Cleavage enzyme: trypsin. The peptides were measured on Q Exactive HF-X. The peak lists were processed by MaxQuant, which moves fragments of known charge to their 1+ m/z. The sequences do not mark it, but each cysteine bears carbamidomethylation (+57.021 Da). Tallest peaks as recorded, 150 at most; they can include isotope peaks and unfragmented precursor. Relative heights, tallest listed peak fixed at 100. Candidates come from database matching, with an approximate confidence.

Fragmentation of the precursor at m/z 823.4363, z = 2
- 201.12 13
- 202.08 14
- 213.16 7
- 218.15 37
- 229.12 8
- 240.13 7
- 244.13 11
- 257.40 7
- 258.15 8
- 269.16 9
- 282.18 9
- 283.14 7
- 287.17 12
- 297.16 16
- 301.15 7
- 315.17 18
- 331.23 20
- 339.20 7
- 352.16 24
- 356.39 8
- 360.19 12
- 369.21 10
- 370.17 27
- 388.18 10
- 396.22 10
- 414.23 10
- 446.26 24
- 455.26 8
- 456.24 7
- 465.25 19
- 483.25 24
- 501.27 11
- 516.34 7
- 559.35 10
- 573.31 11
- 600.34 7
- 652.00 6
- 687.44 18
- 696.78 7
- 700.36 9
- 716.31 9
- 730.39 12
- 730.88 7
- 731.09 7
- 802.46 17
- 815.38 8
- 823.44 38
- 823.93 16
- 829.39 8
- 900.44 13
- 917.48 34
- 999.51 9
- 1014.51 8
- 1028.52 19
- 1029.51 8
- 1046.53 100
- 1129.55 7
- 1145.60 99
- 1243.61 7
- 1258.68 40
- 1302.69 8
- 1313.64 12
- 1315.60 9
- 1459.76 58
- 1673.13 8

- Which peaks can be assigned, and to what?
  201.12  y2-NH3
202.08  internal GGS
213.16  internal LV
218.15  y2
229.12  internal VE
240.13  internal GSL-H2O
244.13  b3
258.15  internal GSL
283.14  b4-H2O
301.15  b4
315.17  internal GGSL
331.23  y3
360.19  a5
370.17  b5-H2O
388.18  b5
446.26  y4
483.25  b6-H2O
501.27  b6
559.35  y5
573.31  y10^2
600.34  b7
687.44  y6
730.39  y14^2
802.46  y7
823.44  precursor^2
917.48  y8
1028.52  y9-H2O
1029.51  y9-NH3
1046.53  y9
1145.60  y10
1258.68  y11
1459.76  y14

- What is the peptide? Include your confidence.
  #1 SVGGSLVEDDKIDLAK: almost certain

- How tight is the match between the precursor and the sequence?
  m/z (calc) = 823.4358; error = +0.6 ppm.

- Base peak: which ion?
  The ion y9 accounts for m/z 1046.53: the last 9 residues (EDDKIDLAK), charge 1+.

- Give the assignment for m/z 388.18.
  Identity of m/z 388.18: b5 - the first 5 residues (SVGGS), charge 1+.